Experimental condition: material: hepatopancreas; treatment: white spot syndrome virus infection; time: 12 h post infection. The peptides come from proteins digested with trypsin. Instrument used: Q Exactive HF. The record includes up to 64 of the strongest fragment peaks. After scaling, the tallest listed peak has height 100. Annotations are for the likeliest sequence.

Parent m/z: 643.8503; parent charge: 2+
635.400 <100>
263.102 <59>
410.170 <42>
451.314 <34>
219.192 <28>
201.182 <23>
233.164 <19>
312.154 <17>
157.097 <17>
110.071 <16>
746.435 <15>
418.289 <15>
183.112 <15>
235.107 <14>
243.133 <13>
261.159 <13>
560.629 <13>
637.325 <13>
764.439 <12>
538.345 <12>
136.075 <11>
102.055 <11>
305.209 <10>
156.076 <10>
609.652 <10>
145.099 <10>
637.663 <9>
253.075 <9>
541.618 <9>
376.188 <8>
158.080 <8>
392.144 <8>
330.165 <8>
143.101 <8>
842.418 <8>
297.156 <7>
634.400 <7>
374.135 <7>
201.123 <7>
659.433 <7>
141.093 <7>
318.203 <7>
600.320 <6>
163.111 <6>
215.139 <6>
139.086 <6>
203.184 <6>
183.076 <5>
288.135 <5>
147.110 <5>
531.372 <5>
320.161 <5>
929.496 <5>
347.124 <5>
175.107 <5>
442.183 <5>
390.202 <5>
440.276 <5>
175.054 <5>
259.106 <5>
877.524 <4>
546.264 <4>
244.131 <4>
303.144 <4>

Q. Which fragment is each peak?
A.
Imm-E	102.055
a2	235.107
b2	263.102
intact tag	305.209
int. DFL	376.188
int. FLE	390.202
b3	410.170
y1	451.314
y2	538.345
y3	635.400
y4-18	746.435
y4	764.439
y5	877.524

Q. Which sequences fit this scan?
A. FDFLEPSK[iTRAQ8plex] - secure

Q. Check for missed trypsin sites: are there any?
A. None.

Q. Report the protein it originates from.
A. Putative hemocytin (C7M84_019118, A0A3R7P7D5), residues 1730 to 1737.